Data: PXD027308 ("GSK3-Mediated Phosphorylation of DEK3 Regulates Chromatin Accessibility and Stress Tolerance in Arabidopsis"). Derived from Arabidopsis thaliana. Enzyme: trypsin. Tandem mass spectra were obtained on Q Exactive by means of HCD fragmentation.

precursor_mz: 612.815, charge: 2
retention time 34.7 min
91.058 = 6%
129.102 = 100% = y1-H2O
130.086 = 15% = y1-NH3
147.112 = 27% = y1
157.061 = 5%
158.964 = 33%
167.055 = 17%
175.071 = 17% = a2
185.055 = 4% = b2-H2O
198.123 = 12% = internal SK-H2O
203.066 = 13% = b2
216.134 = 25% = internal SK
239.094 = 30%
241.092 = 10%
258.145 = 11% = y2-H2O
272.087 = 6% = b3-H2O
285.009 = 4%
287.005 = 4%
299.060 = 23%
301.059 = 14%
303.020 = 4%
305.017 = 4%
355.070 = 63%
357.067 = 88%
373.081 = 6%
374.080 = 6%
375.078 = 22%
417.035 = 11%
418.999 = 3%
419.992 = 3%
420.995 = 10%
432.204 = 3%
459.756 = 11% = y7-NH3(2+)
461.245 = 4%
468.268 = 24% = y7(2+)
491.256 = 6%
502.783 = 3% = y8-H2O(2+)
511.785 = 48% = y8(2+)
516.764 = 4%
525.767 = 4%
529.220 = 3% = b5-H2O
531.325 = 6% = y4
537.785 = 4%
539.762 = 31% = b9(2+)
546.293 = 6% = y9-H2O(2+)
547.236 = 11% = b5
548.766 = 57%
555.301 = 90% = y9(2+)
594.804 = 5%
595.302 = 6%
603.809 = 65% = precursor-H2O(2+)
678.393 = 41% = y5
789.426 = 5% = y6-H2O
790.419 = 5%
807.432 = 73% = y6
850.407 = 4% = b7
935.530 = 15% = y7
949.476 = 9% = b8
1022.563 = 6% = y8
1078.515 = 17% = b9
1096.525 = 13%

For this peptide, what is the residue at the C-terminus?
Lysine (K).

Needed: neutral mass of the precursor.
The expression (m/z − 1.00728) × 2 evaluates to 1223.615 Da.

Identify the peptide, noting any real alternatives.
{"DSSKEFRVEK": "99%"}

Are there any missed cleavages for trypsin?
The count is 2, after K4 and R7.

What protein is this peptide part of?
DEK domain-containing chromatin-associated protein 3 (DEK3, Q9SUA1), residues 336 to 345; number of other genes with the same peptide: 3.

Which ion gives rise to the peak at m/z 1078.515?
m/z 1078.515 represents b9, namely the first 9 residues (DSSKEFRVE), charge 1+.